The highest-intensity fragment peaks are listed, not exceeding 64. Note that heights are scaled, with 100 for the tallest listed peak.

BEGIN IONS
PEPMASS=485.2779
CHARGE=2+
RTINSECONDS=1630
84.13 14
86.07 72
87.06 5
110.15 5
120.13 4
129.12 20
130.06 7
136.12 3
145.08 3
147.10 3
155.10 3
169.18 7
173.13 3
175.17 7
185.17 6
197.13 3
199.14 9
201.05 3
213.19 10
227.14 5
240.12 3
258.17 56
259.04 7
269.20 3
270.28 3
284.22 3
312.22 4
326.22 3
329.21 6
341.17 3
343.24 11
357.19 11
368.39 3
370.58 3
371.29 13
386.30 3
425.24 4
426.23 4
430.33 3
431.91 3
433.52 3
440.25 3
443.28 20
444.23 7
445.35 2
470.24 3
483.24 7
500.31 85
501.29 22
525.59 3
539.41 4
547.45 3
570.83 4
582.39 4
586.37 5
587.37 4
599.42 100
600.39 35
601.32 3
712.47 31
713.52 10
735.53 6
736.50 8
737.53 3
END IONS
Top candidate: SGLIVGPNGR
Conf.: 99%
Competing matches: none close
PTMs: none
Chemical formula: C41H72N14O13
Precursor mass error: +0.9 ppm
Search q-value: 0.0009
Organism: Toxoplasma gondii
Neutral mass: 968.541 Da
Order not shown by the fragments: S1-G2, P7-G9
Identified fragments: 175.17 y1; 443.28 y4; 500.31 y5; 599.42 y6; 712.47 y7; 357.19 y7++; 145.08 b2; 258.17 b3; 371.29 b4; 329.21 y3-NH3; 425.24 y4-H2O; 426.23 y4-NH3; 483.24 y5-NH3; 582.39 y6-NH3; 240.12 b3-H2O; 343.24 a4; 86.07 imm(L/I); 444.23 y4 M+1; 501.29 y5 M+1; 600.39 y6 M+1; 713.52 y7 M+1

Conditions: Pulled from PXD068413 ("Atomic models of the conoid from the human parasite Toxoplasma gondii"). This sample is of Toxoplasma gondii origin. The proteins were cleaved with trypsin. Mass spectrometer used: Orbitrap Eclipse. Fragment masses are of low resolution, good to about 0.5 m/z.